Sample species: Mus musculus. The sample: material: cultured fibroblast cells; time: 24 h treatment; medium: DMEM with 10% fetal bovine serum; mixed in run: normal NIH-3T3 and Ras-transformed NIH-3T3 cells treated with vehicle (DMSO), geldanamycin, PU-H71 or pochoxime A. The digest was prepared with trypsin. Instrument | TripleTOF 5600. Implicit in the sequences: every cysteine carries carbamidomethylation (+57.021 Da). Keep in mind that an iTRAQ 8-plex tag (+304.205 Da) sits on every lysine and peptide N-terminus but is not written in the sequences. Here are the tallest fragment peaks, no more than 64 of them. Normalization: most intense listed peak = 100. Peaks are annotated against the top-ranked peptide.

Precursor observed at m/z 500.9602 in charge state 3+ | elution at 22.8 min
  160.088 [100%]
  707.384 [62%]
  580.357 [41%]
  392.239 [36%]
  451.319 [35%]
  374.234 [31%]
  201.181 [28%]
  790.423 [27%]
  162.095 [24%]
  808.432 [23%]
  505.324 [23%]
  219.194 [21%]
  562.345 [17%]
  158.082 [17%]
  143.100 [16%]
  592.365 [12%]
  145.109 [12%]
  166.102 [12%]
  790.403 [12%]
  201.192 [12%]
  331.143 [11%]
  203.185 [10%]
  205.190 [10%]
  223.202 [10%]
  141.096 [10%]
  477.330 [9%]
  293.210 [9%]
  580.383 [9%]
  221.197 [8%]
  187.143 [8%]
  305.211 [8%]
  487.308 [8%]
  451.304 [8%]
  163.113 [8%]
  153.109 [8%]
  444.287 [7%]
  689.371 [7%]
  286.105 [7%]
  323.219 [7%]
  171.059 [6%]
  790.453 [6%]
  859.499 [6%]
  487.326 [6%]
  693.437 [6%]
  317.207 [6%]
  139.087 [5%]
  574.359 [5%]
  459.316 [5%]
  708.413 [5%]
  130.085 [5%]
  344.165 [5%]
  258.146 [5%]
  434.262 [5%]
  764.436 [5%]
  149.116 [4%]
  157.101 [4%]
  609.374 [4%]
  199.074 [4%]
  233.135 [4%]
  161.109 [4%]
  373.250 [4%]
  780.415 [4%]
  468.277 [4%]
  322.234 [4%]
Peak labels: 305.21 = intact tag; 392.24 = b1; 451.32 = y1; 477.33 = a2; 487.33 = b2-H2O; 505.32 = b2; 562.35 = y2-H2O; 574.36 = b3-H2O; 580.36 = y2; 592.37 = b3; 689.37 = b4-H2O; 693.44 = y3; 707.38 = b4; 790.42 = b5-H2O; 808.43 = b5
Proposed sequence: SLSDTIEK
Reliability: fairly high
Alternative assignments: n/a
PTMs: only the fixed ones
Formula: C51[13C]14H113N15[15N]2O22
Intensity explained: 38%
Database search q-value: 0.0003
Order not shown by the fragments: none